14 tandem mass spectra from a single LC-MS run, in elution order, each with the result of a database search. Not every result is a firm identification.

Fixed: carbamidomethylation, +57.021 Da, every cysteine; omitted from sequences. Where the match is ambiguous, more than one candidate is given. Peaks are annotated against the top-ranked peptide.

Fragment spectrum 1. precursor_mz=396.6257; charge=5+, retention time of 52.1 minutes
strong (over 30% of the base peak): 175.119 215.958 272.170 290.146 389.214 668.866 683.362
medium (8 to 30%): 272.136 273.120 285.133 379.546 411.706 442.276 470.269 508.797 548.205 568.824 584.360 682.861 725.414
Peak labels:
175.119: y1
290.146: y2
389.214: y3
470.269: b4
568.824: b9^2+
379.546: b9^3+
682.861: b11^2+
272.136: y2-18
273.120: y2-17
442.276: a4
Rank 1: IREALPHRYPMLLVDR (confidence 90%)
Elemental formula: C89H147N27O22S | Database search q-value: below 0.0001 | Protein's organism: Streptococcus mutans | Measured neutral mass: 1978.092 Da

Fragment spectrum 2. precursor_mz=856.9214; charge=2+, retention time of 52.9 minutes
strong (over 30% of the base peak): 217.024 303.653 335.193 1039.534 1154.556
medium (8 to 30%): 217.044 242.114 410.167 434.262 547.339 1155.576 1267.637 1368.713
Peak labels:
335.193: y3
434.262: y4
547.339: y5
1039.534: y10
1154.556: y11
1267.637: y12
1368.713: y13
Rank 1: GEGTTIDGGSYQLVTSK (confidence 90%)
Elemental formula: C72H117N19O29 | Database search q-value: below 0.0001 | Protein's organism: Streptococcus mutans | Measured neutral mass: 1711.828 Da

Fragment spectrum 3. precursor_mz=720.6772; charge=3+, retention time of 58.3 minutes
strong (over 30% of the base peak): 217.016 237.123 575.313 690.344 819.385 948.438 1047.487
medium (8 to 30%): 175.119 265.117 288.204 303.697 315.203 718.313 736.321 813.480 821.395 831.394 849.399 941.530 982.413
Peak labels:
175.119: y1
288.204: y2
575.313: y5
690.344: y6
819.385: y7
948.438: y8
1047.487: y9
265.117: b2
982.413: b9-18
237.123: a2
Rank 1: TYPVDHDATIVEEDGTEIR (confidence 90%)
Elemental formula: C92H142N24O36 | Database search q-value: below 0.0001 | Protein's organism: Streptococcus mutans | Measured neutral mass: 2159.010 Da

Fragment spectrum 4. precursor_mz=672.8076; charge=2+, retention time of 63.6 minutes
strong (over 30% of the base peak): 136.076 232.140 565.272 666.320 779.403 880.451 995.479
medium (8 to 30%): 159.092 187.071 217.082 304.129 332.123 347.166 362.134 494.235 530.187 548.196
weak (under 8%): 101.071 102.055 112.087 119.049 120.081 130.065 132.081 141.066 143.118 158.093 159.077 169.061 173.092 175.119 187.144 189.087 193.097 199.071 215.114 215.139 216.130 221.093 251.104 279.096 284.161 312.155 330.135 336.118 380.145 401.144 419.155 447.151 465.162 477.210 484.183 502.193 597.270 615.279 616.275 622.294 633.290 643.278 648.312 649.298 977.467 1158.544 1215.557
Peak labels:
175.119: y1
232.140: y2
347.166: y3
494.235: y4
565.272: y5
666.320: y6
779.403: y7
880.451: y8
995.479: y9
1158.544: y10
1215.557: y11
187.071: b2
465.162: b4
158.093: y1-17
215.114: y2-17
477.210: y4-17
648.312: y6-18
649.298: y6-17
977.467: y9-18
169.061: b2-18
332.123: b3-18
447.151: b4-18
548.196: b5-18
102.055: a1
159.077: a2
173.092: int(TA)
187.144: int(TI-28)
189.087: int(DT-28)
193.097: int(GY-28)
199.071: int(DT-18)
215.139: int(TI)
217.082: int(DT)
221.093: int(GY)
251.104: int(YD-28)
279.096: int(YD)
336.118: int(GYD)
362.134: int(YDT-18)
380.145: int(YDT)
112.087: immonium R-17
120.081: immonium F
136.076: immonium Y
Rank 1: EGYDTITAFDGR (confidence 99%)
Elemental formula: C58H85N15O22 | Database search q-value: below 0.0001 | Protein's organism: Streptococcus mutans | Measured neutral mass: 1343.601 Da

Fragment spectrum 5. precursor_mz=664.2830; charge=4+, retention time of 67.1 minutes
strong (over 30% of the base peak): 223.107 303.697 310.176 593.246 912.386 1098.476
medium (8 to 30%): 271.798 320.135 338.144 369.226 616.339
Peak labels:
310.176: y2
912.386: y8
1098.476: y9
338.144: b3
320.135: b3-18
593.246: b5-18
Rank 1: EAHWSYSGSTSPEHWGDLSDDYK (confidence 60%)
Measured neutral mass: 2653.103 Da

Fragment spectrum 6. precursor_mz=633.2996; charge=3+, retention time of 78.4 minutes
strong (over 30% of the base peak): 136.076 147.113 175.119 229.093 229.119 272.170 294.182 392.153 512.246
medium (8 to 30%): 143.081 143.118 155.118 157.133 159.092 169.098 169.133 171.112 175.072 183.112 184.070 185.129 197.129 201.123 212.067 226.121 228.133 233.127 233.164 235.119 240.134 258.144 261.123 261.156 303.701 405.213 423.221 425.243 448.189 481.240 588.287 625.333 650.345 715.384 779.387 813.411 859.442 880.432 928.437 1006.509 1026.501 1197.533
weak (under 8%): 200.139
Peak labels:
147.113: y1
294.182: y2
423.221: y3
650.345: y5
779.387: y6
880.432: y7
1197.533: y10
229.093: b2
392.153: b3
588.287: b5
405.213: y3-18
212.067: b2-17
136.076: immonium Y
Rank 1: NNYPVLDSDTENLEFK (confidence 99%)
Elemental formula: C83H124N20O31 | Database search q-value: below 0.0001 | Protein's organism: Streptococcus mutans | Measured neutral mass: 1896.877 Da

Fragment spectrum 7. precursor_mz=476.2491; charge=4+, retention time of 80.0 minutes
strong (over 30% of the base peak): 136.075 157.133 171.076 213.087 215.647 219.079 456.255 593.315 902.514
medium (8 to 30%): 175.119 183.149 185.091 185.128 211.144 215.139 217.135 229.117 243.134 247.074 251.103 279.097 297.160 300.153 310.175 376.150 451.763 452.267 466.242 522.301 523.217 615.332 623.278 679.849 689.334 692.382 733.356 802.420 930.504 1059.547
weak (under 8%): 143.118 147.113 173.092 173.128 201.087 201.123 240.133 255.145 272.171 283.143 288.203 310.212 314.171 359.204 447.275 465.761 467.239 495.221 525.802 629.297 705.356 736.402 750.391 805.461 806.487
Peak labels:
147.113: y1
310.175: y2
689.334: y5
802.420: y6
930.504: y7
465.761: y7^2+
1059.547: y8
615.332: y10^2+
679.849: y11^2+
736.402: y12^2+
185.128: b2
300.153: b3
157.133: a2
314.171: int(LEA)
136.075: immonium Y
Rank 1: ALDMLEAVEKLNQHYK (confidence 99%)
Elemental formula: C84H136N22O26S | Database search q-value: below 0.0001 | Protein's organism: Streptococcus mutans | Measured neutral mass: 1900.967 Da

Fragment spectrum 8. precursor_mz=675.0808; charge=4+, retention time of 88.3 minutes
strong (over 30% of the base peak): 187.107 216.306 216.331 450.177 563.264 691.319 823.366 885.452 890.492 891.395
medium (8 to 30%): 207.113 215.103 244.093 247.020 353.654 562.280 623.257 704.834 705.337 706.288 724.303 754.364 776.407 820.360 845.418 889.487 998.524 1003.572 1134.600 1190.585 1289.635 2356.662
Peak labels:
450.177: y3
563.264: y4
691.319: y5
820.360: y6
891.395: y7
1190.585: y10
1289.635: y11
623.257: b6
724.303: b7
823.366: b8
704.834: b13^2+
754.364: b14^2+
705.337: y12-17^2+
706.288: b7-18
353.654: b7-18^2+
845.418: b16-18^2+
187.107: int(SV)
244.093: int(QD)
Rank 1: HAQDGNTVLFSTHVLSVAEQLCDR (confidence 90%)
Elemental formula: C114H181N35O39S | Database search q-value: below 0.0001 | Protein's organism: Streptococcus mutans | Measured neutral mass: 2696.294 Da

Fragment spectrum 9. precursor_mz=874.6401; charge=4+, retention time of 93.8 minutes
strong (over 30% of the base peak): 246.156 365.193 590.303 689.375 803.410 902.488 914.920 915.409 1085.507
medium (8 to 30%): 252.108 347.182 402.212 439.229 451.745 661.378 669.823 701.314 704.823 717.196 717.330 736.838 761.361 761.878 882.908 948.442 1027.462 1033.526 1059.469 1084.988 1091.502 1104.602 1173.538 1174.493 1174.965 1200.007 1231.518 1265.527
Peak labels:
246.156: y2
701.314: y12^2+
736.838: y13^2+
914.920: y16^2+
1059.469: y19^2+
1174.493: y21^2+
1231.518: y22^2+
252.108: b2
365.193: b3
590.303: b5
689.375: b6
803.410: b7
402.212: b7^2+
902.488: b8
451.745: b8^2+
1033.526: b9
347.182: b3-18
661.378: a6
439.229: int(PQVN)
Rank 1: HNLPQVNVMNDDGTMNELAGEFAGM[+15.9949]DRFEAR via the M+1 peak (confidence 90%)
Elemental formula: C145H224N44O51S3 | Measured neutral mass: 3494.531 Da (M+1 peak)

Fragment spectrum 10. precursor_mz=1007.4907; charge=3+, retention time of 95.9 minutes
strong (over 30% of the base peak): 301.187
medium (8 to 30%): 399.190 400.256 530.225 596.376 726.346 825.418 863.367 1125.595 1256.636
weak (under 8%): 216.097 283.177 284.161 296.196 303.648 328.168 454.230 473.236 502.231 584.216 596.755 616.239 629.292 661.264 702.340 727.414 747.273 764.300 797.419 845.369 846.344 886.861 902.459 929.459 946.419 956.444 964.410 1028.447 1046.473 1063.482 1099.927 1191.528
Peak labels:
301.187: y3
400.256: y4
596.376: y6
727.414: y7
929.459: y9
1125.595: y11
1256.636: y12
764.300: b7
863.367: b8
964.410: b9
1063.482: b10
1191.528: b12
283.177: y3-18
284.161: y3-17
825.418: y8-17
584.216: b6-17
747.273: b7-17
845.369: b8-18
846.344: b8-17
946.419: b9-18
1046.473: b10-17
216.097: int(TN)
296.196: int(PVV)
328.168: int(VMP)
530.225: int(PVSDM)
Rank 1: MSGPNNYVTVGATSATNVMPVSDMPVVPGK (confidence 90%)
Elemental formula: C129H210N34O43S3 | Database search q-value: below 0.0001 | Protein's organism: Streptococcus mutans | Measured neutral mass: 3019.450 Da

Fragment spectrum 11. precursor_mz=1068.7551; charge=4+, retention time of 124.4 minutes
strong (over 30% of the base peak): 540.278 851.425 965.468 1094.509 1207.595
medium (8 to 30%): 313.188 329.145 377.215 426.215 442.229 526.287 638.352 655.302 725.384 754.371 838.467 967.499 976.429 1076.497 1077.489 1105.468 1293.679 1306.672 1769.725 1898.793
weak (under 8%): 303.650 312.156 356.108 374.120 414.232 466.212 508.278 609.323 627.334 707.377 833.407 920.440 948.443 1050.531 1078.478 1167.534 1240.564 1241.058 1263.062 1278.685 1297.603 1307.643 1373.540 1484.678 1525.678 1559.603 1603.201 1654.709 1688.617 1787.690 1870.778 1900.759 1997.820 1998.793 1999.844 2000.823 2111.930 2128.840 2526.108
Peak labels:
377.215: y3
540.278: y4
655.302: y5
754.371: y6
851.425: y7
426.215: y7^2+
965.468: y8
1094.509: y9
1207.595: y10
1306.672: y11
313.188: b3
442.229: b4
638.352: b6
725.384: b7
838.467: b8
967.499: b9
1278.685: b12
1240.564: b23^2+
833.407: y7-18
948.443: y8-17
1076.497: y9-18
1077.489: y9-17
707.377: b7-18
1050.531: b10-18
414.232: a4
312.156: int(PVD)
329.145: int(AQE)
356.108: int(EED-18)
374.120: int(EED)
526.287: int(PVSLE)
627.334: int(PVSLET)
1241.058: b23^2+ 13C
Rank 1: IAQEPVSLETPIGEEDDSHLGDFIEDEVIENPVDYTTR (confidence 90%)
Elemental formula: C185H283N45O71 | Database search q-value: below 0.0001 | Protein's organism: Streptococcus mutans | Measured neutral mass: 4270.991 Da

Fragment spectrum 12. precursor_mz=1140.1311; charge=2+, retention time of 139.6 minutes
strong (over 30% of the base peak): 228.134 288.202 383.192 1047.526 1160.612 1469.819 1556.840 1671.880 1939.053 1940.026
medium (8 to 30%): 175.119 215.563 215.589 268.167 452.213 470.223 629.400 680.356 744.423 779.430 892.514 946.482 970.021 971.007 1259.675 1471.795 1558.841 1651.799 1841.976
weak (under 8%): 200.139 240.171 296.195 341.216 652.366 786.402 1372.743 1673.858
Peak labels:
175.119: y1
288.202: y2
629.400: y5
744.423: y6
946.482: y8
1047.526: y9
1160.612: y10
1259.675: y11
1469.819: y13
1556.840: y14
1671.880: y15
1841.976: y17
1939.053: y18
970.021: y18^2+
228.134: b2
341.216: b3
200.139: a2
268.167: int(IPG)
383.192: int(PGID)
470.223: int(PGIDS)
Rank 1: INIPGIDSPLVLTSDDILDLR (confidence 99%)
Elemental formula: C101H171N25O34 | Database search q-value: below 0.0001 | Protein's organism: Streptococcus mutans | Measured neutral mass: 2278.248 Da

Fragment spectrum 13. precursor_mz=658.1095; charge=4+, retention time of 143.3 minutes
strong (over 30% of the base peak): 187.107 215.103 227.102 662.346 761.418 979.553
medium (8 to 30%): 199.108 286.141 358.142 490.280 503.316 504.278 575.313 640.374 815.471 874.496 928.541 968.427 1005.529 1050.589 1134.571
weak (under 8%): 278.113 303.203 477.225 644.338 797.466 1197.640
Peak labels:
303.203: y3
503.316: y5
640.374: y6
979.553: y9
490.280: y9^2+
1050.589: y10
815.471: b7
928.541: b8
187.107: y2-17
358.142: int(PEM)
Rank 1: MKIDILTLFPEMFAPLEHSIVGK (confidence 90%)
Elemental formula: C123H197N27O32S2 | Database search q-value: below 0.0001 | Protein's organism: Streptococcus mutans | Measured neutral mass: 2628.409 Da
Further peaks fit a co-eluting peptide: DVAYYNLEMLVSATLDR, charge 3, m/z 658.33; its peaks: b2 215.103, b3 286.141, y4 504.278, y5 575.313, y6 662.346, y8 874.496, b8 968.427, y9 1005.529, y10 1134.571

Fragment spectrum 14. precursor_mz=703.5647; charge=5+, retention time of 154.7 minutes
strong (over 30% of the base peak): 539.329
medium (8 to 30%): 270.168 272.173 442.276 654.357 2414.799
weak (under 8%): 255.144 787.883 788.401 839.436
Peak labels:
272.173: y2
442.276: y4
539.329: y5
270.168: y5^2+
654.357: y6
839.436: y8
787.883: b13^2+
255.144: y2-17
Rank 1: LLAEDIENDRYIEIWNIVLSQFNADPAVPR (confidence 60%)
Measured neutral mass: 3512.787 Da

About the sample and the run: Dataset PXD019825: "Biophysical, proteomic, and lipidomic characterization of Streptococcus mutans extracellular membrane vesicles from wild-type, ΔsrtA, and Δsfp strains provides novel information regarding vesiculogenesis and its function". The origin of the sample is Streptococcus mutans serotype C. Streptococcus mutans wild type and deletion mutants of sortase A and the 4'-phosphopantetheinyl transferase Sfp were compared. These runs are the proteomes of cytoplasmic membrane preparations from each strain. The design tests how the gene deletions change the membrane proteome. Experimental condition: material: cytoplasmic membrane; medium: Terleckyj defined medium; genotype: srtA deletion. Enzyme used for proteolysis: trypsin. Note that the instrument was Q Exactive HF.